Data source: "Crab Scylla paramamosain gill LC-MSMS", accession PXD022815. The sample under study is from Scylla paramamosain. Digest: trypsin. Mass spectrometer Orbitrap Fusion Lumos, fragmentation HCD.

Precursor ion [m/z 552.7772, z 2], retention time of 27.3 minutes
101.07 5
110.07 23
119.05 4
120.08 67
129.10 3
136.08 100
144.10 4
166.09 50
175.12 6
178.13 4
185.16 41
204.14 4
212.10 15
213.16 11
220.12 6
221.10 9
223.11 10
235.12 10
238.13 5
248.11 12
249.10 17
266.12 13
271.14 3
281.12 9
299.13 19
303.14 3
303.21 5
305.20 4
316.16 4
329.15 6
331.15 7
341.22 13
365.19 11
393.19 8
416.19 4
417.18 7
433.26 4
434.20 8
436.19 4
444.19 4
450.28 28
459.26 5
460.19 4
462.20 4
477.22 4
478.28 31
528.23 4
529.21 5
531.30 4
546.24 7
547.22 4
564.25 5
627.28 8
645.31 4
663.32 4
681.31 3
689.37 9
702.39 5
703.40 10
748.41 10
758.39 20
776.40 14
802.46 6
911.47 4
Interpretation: LVQHPNSYF (prob. 0.99)
Molecular formula: C52H73N13O14 | Theoretical neutral mass: 1103.5400 Da | Mass error: -0.1 ppm | Measured neutral mass: 1103.540 Da | Residues whose order the peaks leave open: L1-V2, P5-N6
Peak annotations:
101.07 5 Imm-Q
110.07 23 Imm-H
119.05 4 ?
120.08 67 Imm-F
129.10 3 ?
136.08 100 Imm-Y
144.10 4 ?
166.09 50 y1
175.12 6 ?
178.13 4 ?
185.16 41 a2
204.14 4 ?
212.10 15 internal PN
213.16 11 b2
220.12 6 ?
221.10 9 ?
223.11 10 ?
235.12 10 internal HP
238.13 5 internal QH-CO
248.11 12 ?
249.10 17 ?
266.12 13 internal QH
271.14 3 ?
281.12 9 internal PNS-H2O
299.13 19 internal PNS
303.14 3 ?
303.21 5 ?
305.20 4 ?
316.16 4 ?
329.15 6 y2
331.15 7 ?
341.22 13 b3
365.19 11 internal VQH
393.19 8 ?
416.19 4 ?
417.18 7 ?
433.26 4 ?
434.20 8 ?
436.19 4 internal HPNS
444.19 4 ?
450.28 28 a4
459.26 5 ?
460.19 4 ?
462.20 4 internal PNSY
477.22 4 internal QHPN
478.28 31 b4
528.23 4 ?
529.21 5 ?
531.30 4 ?
546.24 7 ?
547.22 4 ?
564.25 5 ?
627.28 8 y5
645.31 4 ?
663.32 4 ?
681.31 3 ?
689.37 9 b6
702.39 5 ?
703.40 10 ?
748.41 10 a7
758.39 20 b7-H2O
776.40 14 b7
802.46 6 ?
911.47 4 ?